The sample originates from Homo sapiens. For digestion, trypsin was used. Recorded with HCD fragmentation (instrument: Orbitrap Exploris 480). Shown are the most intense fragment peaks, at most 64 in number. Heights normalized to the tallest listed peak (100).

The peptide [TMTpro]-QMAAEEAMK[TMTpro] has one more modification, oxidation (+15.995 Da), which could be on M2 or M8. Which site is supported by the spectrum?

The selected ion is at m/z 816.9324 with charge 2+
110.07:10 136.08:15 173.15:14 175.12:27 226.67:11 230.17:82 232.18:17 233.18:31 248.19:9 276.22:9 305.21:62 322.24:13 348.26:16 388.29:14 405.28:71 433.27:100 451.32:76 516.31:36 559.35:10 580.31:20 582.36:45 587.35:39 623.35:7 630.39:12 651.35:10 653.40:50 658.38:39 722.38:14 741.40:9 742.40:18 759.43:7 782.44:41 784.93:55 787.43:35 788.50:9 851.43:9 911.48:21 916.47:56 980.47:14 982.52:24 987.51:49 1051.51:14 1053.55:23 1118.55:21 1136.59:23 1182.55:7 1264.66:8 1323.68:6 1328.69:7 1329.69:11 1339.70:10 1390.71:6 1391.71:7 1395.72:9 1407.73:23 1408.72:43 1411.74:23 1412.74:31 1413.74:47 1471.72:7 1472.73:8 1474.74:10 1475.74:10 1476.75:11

The observation of y2 at 582.36, y3 at 653.40 and y4 at 782.44 is consistent with M2 and inconsistent with M8. M2 bears the modification, and the peptide is [TMTpro]-QM[Oxidation]AAEEAMK[TMTpro].

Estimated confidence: confident
Labelled peaks:
305.21 → tag ion
405.28 → a1
433.27 → b1
451.32 → y1
516.31 → b2-CH4SO
580.31 → b2
582.36 → y2
587.35 → b3-CH4SO
623.35 → a3
651.35 → b3
653.40 → y3
658.38 → b4-CH4SO
722.38 → b4
782.44 → y4
784.93 → prec-CH4SO++
787.43 → b5-CH4SO
851.43 → b5
911.48 → y5
916.47 → b6-CH4SO
980.47 → b6
982.52 → y6
987.51 → b7-CH4SO
1051.51 → b7
1053.55 → y7
1118.55 → b8-CH4SO
1136.59 → y8-CH4SO
1182.55 → b8